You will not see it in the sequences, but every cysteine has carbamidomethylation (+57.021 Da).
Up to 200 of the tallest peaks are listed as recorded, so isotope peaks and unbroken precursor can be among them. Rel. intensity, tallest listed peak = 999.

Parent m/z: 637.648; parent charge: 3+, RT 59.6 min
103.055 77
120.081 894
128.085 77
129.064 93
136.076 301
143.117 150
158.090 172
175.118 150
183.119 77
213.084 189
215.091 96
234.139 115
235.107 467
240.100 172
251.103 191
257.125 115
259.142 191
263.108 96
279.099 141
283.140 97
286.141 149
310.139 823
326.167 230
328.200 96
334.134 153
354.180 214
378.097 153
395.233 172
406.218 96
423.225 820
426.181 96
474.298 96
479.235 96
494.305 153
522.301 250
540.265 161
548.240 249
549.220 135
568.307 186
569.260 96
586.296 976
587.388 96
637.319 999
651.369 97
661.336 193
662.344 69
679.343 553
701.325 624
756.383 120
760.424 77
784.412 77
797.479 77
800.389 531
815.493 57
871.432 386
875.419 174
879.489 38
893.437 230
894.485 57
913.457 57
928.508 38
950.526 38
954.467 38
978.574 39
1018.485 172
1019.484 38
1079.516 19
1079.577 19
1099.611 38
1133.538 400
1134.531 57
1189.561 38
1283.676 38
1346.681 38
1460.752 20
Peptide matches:
1. QQPPDLVDFAVDYFTR (0.99)
Chemical formula: C88H127N21O27; Share of listed intensity explained: 69%; Bonds covered: 10 of 15; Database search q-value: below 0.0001; From protein: cAMP-dependent protein kinase type II-alpha regulatory subunit (PRKAR2A, G1U522); Location: 24-39; Neutral mass: 1909.922 Da; Order not fixed by the main ion series: P4-L6, Y13-T15
Identified fragments:
- internal PPDLVD, 637.319
- y4, 586.296
- imm(F), 120.081
- internal PPD, 310.139
- internal PPDL, 423.225
- y5, 701.325
- b6, 679.343
- y6, 800.389
- y9, 1133.538
- y7, 871.432
- imm(Y), 136.076
- b5-H2O, 548.240
- b8, 893.437
- b3, 354.180
- b6-H2O, 661.336
- internal DY-CO, 251.103
- y2-NH3, 259.142
- b8-H2O, 875.419
- y1-NH3, 158.090
- b2-NH3, 240.100
- y8, 1018.485
- internal PDLVD, 540.265
- y1, 175.118
- internal AVD, 286.141
- internal DY, 279.099
- b5-NH3, 549.220
- b2, 257.125
- b6-H2O M+1, 662.344
- y8 M+1, 1019.484

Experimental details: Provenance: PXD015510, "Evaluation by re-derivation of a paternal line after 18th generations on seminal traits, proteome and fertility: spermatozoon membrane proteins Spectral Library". The sample comes from Oryctolagus cuniculus cuniculus. Sample details: strain: paternal line R; material: spermatozoa. Digested with trypsin. Instrument | TripleTOF 5600.